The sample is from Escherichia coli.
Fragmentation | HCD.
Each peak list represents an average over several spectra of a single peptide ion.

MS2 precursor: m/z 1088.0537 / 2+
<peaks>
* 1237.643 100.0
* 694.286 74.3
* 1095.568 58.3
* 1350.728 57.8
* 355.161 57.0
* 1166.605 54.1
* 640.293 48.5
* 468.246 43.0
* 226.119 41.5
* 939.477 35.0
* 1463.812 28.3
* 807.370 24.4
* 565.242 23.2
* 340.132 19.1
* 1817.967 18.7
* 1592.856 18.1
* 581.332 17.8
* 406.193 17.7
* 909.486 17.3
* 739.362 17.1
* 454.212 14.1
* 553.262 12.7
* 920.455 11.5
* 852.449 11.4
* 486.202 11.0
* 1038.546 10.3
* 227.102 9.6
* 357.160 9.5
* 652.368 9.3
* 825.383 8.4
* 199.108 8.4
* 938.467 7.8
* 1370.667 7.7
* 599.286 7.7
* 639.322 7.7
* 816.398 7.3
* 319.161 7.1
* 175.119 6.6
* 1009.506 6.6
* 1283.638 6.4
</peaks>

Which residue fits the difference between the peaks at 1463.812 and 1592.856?
The gap is 129.044, which matches glutamate (E), residue mass 129.043.

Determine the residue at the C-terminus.
K (lysine).

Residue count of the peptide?
The peptide is 21 residues long.

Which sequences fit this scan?
  EPMPQELIAAGVSLVSFSGDK: 0.99

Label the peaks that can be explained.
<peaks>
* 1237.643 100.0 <y13>
* 694.286 74.3 <b6-H2O>
* 1095.568 58.3 <y11>
* 1350.728 57.8 <y14>
* 355.161 57.0 <internal-PQE>
* 1166.605 54.1 <y12>
* 640.293 48.5 <y6>
* 468.246 43.0 <internal-PQEL>
* 226.119 41.5 <internal-PQ>
* 939.477 35.0 <y9>
* 1463.812 28.3 <y15>
* 807.370 24.4 <b7-H2O>
* 565.242 23.2 <b5-H2O>
* 340.132 19.1 <b3-H2O>
* 1817.967 18.7 <y18>
* 1592.856 18.1 <y16>
* 581.332 17.8 <internal-PQELI>
* 406.193 17.7 <y4>
* 909.486 17.3 <y18++>
* 739.362 17.1 <y7>
* 454.212 14.1 <internal-PMPQ>
* 553.262 12.7 <y5>
* 920.455 11.5 <b8-H2O>
* 852.449 11.4 <y8>
* 486.202 11.0 <internal-MPQE>
* 1038.546 10.3 <y10>
* 227.102 9.6 <b2>
* 357.160 9.5 <internal-MPQ>
* 652.368 9.3 <internal-PQELIA>
* 825.383 8.4 <b7>
* 199.108 8.4 <a2>
* 938.467 7.8 <b8>
* 1370.667 7.7 <unknown>
* 599.286 7.7 <unknown>
* 639.322 7.7 <unknown>
* 816.398 7.3 <unknown>
* 319.161 7.1 <y3>
* 175.119 6.6 <unknown>
* 1009.506 6.6 <b9>
* 1283.638 6.4 <unknown>
</peaks>

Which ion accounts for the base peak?
Ion: y13. m/z: 1237.643. Corresponds to the last 13 residues (AAGVSLVSFSGDK), charge 1+.